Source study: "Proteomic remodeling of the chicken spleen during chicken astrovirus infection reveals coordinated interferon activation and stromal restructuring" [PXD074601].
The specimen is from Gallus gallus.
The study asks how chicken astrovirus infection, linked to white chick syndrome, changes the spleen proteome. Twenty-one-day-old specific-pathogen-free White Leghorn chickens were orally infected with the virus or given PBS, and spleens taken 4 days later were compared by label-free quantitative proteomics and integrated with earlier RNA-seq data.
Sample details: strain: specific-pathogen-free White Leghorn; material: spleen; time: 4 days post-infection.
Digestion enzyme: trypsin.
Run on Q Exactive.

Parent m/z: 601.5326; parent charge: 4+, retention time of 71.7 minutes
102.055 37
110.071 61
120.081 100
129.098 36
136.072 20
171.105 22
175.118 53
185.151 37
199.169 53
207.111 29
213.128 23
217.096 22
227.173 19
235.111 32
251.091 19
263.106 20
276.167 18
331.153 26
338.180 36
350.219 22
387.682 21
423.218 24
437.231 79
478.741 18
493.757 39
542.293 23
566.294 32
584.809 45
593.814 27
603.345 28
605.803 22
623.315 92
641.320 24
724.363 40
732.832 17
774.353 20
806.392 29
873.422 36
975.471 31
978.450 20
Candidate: VLHEAEGHIVTC[+45.9877]ETNTGEVYR (very high)
Elemental formula: C101H159N29O35S2; Monoisotopic mass: 2402.0995 Da; Share of listed intensity explained: 41%; Bond coverage: 10 of 20; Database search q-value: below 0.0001; From protein: Small nuclear ribonucleoprotein Sm D3 (SNRPD3, A0A8V1A0R9); Taxon: Gallus gallus
Fragment ions:
102.055  imm. E
110.071  imm. H
175.118  y1
338.180  y2
350.219  b3
493.757  b9++
566.294  y4
584.809  b11-H2O++
593.814  b11++
623.315  y5
724.363  y6
732.832  b13++
774.353  b14-H2O++
873.422  b8